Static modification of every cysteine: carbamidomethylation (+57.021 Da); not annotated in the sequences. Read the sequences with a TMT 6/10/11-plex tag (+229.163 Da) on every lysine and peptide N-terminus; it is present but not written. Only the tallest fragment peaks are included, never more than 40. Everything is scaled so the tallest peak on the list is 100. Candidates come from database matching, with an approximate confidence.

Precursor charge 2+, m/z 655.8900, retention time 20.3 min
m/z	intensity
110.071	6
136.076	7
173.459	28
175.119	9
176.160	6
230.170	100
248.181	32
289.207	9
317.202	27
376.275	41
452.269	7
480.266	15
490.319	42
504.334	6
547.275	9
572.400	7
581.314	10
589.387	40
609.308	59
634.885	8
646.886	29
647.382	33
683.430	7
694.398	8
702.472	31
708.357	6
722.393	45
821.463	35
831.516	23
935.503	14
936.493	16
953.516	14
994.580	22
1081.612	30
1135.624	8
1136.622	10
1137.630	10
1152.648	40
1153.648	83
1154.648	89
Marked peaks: y1 +K = 376.28 | y2 +N = 490.32 | y3 +V = 589.39 | y4 +I = 702.47 | y5 +E = 831.52 | y6 +Y = 994.58 | b1 +S = 317.20 | b2 +Y = 480.27 | b3 +E = 609.31 | b4 +I = 722.39 | b5 +V = 821.46 | b6 +N = 935.50 | a1 = 289.21 | a2 = 452.27 | a3 = 581.31 | a4 = 694.40 | prec-18^2 = 646.89 | prec-17^2 = 647.38 | Imm-Y = 136.08 | whole tag = 230.17
Top candidate: SYEIVNK (99%)
Modified residues: only the fixed ones | Molecular formula: C54[13C]8H101N11[15N]2O17 | Monoisotopic mass: 1309.7647 Da | Mass error: +0.5 ppm | Intensity explained: 58% | Cleavages seen: 6 of 6 | From protein: Potassium channel subfamily U member 1 (KCNU1, A8MYU2) | Residues: 1055-1061 | Precursor neutral mass: 1309.765 Da

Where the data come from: The sample derives from Homo sapiens. Recorded for this sample: material: sperm from semen; clinical group: normal. Protease: trypsin. Instrument: Orbitrap Fusion, HCD.